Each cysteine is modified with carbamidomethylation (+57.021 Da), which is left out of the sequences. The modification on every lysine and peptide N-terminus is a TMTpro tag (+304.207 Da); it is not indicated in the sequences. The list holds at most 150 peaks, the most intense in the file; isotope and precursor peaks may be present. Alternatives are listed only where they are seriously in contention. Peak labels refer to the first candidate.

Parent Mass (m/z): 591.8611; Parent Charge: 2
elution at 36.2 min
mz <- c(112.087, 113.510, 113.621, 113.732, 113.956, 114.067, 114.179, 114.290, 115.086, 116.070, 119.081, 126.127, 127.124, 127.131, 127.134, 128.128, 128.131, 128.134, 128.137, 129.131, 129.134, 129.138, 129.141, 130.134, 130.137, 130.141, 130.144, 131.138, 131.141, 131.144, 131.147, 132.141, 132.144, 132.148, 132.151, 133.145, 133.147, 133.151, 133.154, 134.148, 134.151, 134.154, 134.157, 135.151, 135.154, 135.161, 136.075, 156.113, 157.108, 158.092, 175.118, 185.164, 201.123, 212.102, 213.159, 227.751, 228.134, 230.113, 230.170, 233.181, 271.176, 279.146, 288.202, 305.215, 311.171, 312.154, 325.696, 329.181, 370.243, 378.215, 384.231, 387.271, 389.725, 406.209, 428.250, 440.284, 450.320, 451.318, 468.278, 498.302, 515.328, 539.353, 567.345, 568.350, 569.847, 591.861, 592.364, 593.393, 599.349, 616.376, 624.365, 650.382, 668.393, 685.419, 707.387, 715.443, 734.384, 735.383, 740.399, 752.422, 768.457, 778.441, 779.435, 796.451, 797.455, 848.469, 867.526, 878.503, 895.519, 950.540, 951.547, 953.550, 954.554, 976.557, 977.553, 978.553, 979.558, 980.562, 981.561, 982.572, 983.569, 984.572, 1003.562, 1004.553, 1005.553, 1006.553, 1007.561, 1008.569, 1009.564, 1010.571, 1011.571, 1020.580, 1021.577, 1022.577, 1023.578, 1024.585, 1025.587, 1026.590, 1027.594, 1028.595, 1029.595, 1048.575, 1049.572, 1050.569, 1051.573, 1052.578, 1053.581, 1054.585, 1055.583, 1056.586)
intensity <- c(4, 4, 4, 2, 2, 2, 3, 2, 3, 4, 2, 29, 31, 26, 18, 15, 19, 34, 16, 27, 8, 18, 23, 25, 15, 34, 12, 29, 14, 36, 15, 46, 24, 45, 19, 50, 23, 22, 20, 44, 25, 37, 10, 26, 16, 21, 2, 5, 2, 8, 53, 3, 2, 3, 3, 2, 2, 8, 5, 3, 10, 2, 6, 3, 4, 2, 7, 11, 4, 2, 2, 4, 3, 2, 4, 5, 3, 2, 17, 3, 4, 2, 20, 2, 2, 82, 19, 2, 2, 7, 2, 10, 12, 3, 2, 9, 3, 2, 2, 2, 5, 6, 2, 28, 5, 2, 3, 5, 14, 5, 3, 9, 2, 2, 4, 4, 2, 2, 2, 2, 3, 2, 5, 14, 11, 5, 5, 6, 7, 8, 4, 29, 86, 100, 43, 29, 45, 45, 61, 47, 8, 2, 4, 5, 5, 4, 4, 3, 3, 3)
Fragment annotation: y1 (175.118), y2 (288.202), y3 (387.271), y4 (515.328), y5 (616.376), y6 (779.435), b2 (567.345), b3 (668.393), b4 (796.451), b5 (895.519), y1-18 (157.108), y1-17 (158.092), y2-17 (271.176), y3-17 (370.243), y4-17 (498.302), y5-17 (599.349), b3-18 (650.382), b4-18 (778.441), a2 (539.353), a4 (768.457), a5 (867.526), precursor(2+) (591.861), int TQV-18 (311.171), int TQV (329.181), immonium R-17 (112.087), immonium Y (136.075), intact tag (305.215), reporter (126.127), reporter (127.124), reporter (127.131), reporter (127.134), reporter (128.128), reporter (128.131), reporter (128.134), reporter (128.137), reporter (129.131), reporter (129.134), reporter (129.138), reporter (129.141), reporter (130.134), reporter (130.137), reporter (130.141), reporter (130.144), reporter (131.138), reporter (131.141), reporter (131.144), reporter (131.147), reporter (132.141), reporter (132.144), reporter (132.148), reporter (132.151), reporter (133.145), reporter (133.147), reporter (133.151), reporter (133.154), reporter (134.148), reporter (134.151), reporter (134.154), reporter (134.157), reporter (135.151), reporter (135.154), reporter (135.161), b2 13C (568.350), precursor(2+) 13C (592.364), b4 13C (797.455)
Match: VYTQVLR
Match confidence: 75%
Measured neutral mass: 1181.708 Da

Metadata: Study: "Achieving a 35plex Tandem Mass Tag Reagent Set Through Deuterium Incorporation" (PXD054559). Sample: Homo sapiens. Experimental condition: material: cells. The protein sample was treated with trypsin for digestion. Fragmented by HCD.